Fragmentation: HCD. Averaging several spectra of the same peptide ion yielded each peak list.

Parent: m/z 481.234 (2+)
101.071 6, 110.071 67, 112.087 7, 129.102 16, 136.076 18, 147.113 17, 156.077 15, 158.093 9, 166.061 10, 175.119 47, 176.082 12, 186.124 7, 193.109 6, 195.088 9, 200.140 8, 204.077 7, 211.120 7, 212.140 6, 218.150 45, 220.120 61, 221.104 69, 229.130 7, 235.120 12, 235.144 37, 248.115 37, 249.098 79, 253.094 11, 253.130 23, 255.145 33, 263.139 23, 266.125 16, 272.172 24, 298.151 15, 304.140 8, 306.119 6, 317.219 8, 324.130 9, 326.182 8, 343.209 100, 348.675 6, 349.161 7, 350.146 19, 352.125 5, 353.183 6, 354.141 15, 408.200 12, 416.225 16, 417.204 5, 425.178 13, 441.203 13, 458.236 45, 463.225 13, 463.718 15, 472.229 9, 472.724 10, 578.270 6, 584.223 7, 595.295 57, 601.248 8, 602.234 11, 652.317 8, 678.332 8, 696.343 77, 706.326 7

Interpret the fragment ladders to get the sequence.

Precursor record: m/z 481.234 | charge 2+ | neutral mass 960.453 Da.

y ions: C-terminus first, starting mass water plus a proton (19.018):
y1 175.119: +156.101 = R
y2 272.172: +97.053 = P
y3 343.209: +71.037 = A
y4 458.236: +115.027 = D
y5 595.295: +137.059 = H
y6 696.343: +101.048 = T
Last y ion to MH+: 265.12 = a gap that fits H + Q (order open)

Reading, N- to C-terminus: [265.12]THDAPR (unresolved stretches are given as masses).

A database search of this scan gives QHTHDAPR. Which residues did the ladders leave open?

- QH: calculated 265.117, observed 265.12
Its calculated mass is 960.453 Da, and the precursor gives 960.453.

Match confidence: 0.99
Interpreted peaks:
ion	m/z
a1	101.071
immonium H	110.071
immonium R-NH3	112.087
y1-NH3	158.093
y1	175.119
b2-H2O	248.115
b2-NH3	249.098
int(HD)	253.094
y2-NH3	255.145
b2	266.125
y2	272.172
y5++	298.151
int(HDA)	324.130
y3-NH3	326.182
y3	343.209
y6++	348.675
b3-H2O	349.161
b3-NH3	350.146
int(THD)	354.141
y7-H2O++	408.200
y7++	417.204
int(THDA)	425.178
y4	458.236
precursor-H2O++	472.229
precursor-NH3++	472.724
y5-NH3	578.270
y5	595.295
b5-H2O	601.248
b5-NH3	602.234
y6-H2O	678.332
y6	696.343